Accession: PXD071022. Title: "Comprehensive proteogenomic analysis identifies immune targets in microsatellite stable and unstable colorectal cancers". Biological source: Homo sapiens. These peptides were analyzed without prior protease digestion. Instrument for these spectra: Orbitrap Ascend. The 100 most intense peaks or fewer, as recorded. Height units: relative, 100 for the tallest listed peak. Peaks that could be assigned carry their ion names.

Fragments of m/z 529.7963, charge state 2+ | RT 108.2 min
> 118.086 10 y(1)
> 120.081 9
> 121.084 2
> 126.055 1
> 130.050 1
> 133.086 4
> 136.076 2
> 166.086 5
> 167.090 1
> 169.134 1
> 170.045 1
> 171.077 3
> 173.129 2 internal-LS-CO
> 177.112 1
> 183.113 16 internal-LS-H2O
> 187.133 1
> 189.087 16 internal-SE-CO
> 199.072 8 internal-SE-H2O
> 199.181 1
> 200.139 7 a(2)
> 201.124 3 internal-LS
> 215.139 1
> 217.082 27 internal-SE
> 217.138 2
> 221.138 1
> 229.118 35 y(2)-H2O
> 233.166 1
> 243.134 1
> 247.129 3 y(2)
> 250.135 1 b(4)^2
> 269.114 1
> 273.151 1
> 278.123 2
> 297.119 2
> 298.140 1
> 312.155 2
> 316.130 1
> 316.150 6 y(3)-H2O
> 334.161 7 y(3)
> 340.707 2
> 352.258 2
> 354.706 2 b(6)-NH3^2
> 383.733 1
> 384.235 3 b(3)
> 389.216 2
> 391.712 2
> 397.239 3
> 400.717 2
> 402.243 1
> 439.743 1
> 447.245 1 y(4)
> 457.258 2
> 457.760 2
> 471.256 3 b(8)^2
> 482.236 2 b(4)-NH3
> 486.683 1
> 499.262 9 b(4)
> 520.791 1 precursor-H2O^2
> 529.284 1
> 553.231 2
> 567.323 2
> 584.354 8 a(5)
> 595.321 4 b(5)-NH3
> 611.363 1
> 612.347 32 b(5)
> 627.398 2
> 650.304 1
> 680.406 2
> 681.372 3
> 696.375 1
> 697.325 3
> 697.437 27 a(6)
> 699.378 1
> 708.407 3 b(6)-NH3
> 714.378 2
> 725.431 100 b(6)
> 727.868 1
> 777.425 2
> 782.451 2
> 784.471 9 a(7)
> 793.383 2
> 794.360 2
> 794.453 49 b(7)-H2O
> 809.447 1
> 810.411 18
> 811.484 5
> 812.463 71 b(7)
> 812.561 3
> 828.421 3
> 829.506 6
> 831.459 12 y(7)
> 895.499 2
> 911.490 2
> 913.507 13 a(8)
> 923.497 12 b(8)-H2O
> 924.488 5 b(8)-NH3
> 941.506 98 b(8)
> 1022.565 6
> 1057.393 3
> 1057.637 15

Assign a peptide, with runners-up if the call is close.
1. NLRDLLSEV 99%

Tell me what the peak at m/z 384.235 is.
The signal at m/z 384.235 corresponds to b(3), namely the first 3 residues (NLR), charge 1+.

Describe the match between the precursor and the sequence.
Calculated m/z 529.7957 implies an error of +1.2 ppm.

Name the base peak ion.
Identity of m/z 725.431: b(6) - the first 6 residues (NLRDLL), charge 1+.

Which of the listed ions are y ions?
y1, y2, y3, y4 and y7.